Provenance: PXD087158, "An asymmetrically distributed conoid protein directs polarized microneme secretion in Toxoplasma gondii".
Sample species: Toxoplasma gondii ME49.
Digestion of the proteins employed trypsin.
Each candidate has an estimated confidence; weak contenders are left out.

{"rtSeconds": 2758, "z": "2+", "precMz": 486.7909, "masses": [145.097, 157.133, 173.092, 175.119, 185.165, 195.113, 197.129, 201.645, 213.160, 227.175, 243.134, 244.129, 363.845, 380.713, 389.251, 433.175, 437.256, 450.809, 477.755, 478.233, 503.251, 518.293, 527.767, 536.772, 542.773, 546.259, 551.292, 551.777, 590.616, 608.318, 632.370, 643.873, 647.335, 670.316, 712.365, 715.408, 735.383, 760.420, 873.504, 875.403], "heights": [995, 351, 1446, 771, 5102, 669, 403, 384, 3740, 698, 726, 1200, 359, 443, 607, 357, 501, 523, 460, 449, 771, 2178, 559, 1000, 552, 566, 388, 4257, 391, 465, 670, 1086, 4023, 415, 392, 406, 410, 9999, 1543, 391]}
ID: VLLEELTR
Probability correct: 99%
Other contenders: none found
Mods: none
Mass error: +2.2 ppm
Bond coverage: 6 of 7
Taxon: Toxoplasma gondii
Measured neutral mass: 971.567 Da
Peaks accounted for: y1 175.12, a2 185.17, b2 213.16, internal-LL 227.18, internal-LE 243.13, y6 2+ 380.71, y3 389.25, y7 2+ 437.26, y4 518.29, y5 647.34, y6 760.42, y7 873.50